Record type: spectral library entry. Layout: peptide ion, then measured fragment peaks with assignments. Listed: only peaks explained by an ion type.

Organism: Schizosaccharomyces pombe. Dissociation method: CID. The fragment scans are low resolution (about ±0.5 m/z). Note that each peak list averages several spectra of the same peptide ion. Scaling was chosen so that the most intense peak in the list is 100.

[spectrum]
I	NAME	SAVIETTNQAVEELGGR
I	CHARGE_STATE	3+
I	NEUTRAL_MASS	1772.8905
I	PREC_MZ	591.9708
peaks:
743.40 -> 100 (b14++)
660.40 -> 57 (y6+)
289.20 -> 45 (y3+)
557.90 -> 41 (b11++)
686.80 -> 37 (b13++)
759.20 -> 31 (y14++)
772.00 -> 27 (b15++)
702.40 -> 19 (b7+ or y13++)
508.30 -> 17 (b10++)
531.40 -> 17 (y5+)
637.90 -> 17 (y12++)
1015.40 -> 15 (b10+)
500.30 -> 15 (b5+)
402.30 -> 15 (y4+)
1114.50 -> 11 (b11+)
622.30 -> 10 (b12++)
499.50 -> 10 (b10-H2O++)
661.40 -> 9 (y6+ iso1)
532.30 -> 7 (y5+ iso1)
371.20 -> 7 (b4+)
380.30 -> 7 (y7++)
232.20 -> 6 (y2+)
628.90 -> 6 (y12-H2O++)
P(correct): 0.99

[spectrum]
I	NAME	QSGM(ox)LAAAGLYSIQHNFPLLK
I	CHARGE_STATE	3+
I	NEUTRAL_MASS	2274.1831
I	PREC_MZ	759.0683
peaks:
836.70 -> 100 (y15++)
872.20 -> 87 (y16++)
801.10 -> 65 (y14++)
928.70 -> 55 (y17++)
894.70 -> 37 (b17-H2O++)
1056.30 -> 34 (b20-H2O++)
587.20 -> 28 (b6-NH3+)
1030.90 -> 27 (y19++)
403.20 -> 24 (b4-NH3+)
999.70 -> 23 (b19-H2O++)
658.30 -> 17 (b7-NH3+)
680.60 -> 16 (y11++)
868.40 -> 15 (y7+)
470.30 -> 15 (y4+)
599.10 -> 14 (y10++)
821.10 -> 12 (b16-H2O++)
898.40 -> 10 (b10-H2O+)
729.40 -> 10 (b8-NH3+)
746.40 -> 10 (b8+)
737.00 -> 10 (y12++)
785.30 -> 8 (b9-H2O+)
996.50 -> 7 (y8+)
765.70 -> 7 (y13++)
899.60 -> 7 (b10-H2O+ iso1)
617.30 -> 6 (y5+)
659.30 -> 6 (b7-NH3+ iso1)
555.50 -> 6 (y9++)
586.30 -> 6 (b6-H2O+)
588.30 -> 5 (b6-NH3+ iso1)
P(correct): 0.99

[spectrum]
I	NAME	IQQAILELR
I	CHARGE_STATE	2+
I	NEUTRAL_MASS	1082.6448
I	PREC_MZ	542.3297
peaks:
842.50 -> 100 (y7+)
530.30 -> 51 (y4+)
533.10 -> 44 (precursor-H2O++)
714.40 -> 33 (y6+)
643.30 -> 21 (y5+)
242.20 -> 19 (b2+)
843.60 -> 17 (y7+ iso1)
417.30 -> 16 (y3+)
667.50 -> 15 (b6+)
441.40 -> 8 (b4+)
288.20 -> 7 (y2+)
370.20 -> 7 (b3+)
554.20 -> 6 (b5+)
825.50 -> 5 (y7-NH3+)
668.60 -> 5 (b6+ iso1)
909.70 -> 5 (b8+)
796.50 -> 5 (b7+)
P(correct): 0.99

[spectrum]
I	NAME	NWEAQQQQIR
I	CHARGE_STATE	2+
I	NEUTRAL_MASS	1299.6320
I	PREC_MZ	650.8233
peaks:
871.50 -> 100 (y7+)
544.30 -> 98 (y4+)
1000.40 -> 92 (y8+)
800.40 -> 74 (y6+)
301.20 -> 49 (b2+)
672.40 -> 49 (y5+)
430.20 -> 43 (b3+)
284.10 -> 42 (b2-NH3+)
983.50 -> 38 (y8-NH3+)
416.20 -> 36 (y3+)
1126.50 -> 34 (b9+)
872.40 -> 32 (y7+ iso1)
801.50 -> 27 (y6+ iso1)
288.10 -> 26 (y2+)
673.50 -> 24 (y5+ iso1)
501.20 -> 23 (b4+)
611.20 -> 21 (b5-H2O+)
526.30 -> 19 (y4-H2O+)
283.10 -> 17 (b2-H2O+)
545.40 -> 16 (y4+ iso1)
P(correct): 0.99

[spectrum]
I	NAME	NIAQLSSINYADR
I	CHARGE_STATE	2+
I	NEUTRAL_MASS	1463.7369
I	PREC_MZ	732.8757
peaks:
925.40 -> 100 (y8+)
638.30 -> 86 (y5+)
723.60 -> 73 (precursor-H2O++)
838.40 -> 55 (y7+)
1038.50 -> 42 (y9+)
540.40 -> 39 (b5+)
619.40 -> 39 (y11++)
1237.60 -> 34 (y11+)
751.30 -> 27 (y6+)
926.50 -> 25 (y8+ iso1)
827.50 -> 24 (b8+)
524.30 -> 20 (y4+)
696.40 -> 19 (b7-H2O+)
639.40 -> 19 (y5+ iso1)
1238.50 -> 17 (y11+ iso1)
627.40 -> 15 (b6+)
1039.60 -> 14 (y9+ iso1)
1104.60 -> 14 (b10+)
361.30 -> 14 (y3+)
1175.60 -> 12 (b11+)
941.50 -> 11 (b9+)
P(correct): 0.99